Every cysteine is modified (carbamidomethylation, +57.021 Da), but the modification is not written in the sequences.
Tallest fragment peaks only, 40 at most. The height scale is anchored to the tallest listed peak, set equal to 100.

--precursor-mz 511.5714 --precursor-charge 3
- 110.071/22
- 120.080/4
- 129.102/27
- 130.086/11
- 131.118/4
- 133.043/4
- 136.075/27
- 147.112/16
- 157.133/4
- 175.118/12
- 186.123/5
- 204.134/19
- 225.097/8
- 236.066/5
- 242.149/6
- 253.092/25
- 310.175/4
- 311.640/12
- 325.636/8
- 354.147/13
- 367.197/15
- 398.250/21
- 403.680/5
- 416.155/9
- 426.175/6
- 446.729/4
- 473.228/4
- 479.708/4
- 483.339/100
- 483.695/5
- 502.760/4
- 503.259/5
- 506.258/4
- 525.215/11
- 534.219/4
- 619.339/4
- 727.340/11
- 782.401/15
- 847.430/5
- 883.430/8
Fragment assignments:
- 110.071: imm. H
- 129.102: y1-H2O
- 130.086: y1-NH3
- 133.043: imm. C(cam)
- 136.075: imm. Y
- 147.112: y1
- 186.123: y2-H2O
- 204.134: y2
- 225.097: a2
- 253.092: b2
- 325.636: b5²⁺
- 354.147: b6²⁺
- 367.197: y3
- 403.680: b7²⁺
- 416.155: b3
- 473.228: y12³⁺
- 483.695: b8²⁺
- 525.215: b9-H2O²⁺
- 534.219: b9²⁺
- 727.340: y6
- 883.430: y8
Call: DHYPHGVCTVYGK
Probability correct: 99%
Alternatives: none close
Chemical formula: C68H97N19O20S; Error: +3.0 ppm; Matched intensity: 54%; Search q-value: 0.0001; Precursor neutral mass: 1531.692 Da; Stretches of unproven order: P4-H5

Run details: Organism: Actinia fragacea. Sample conditions: material: nematocysts; extract: SDT buffer protein extract, trypsin digest. The digestion used trypsin. Instrument | Q Exactive HF.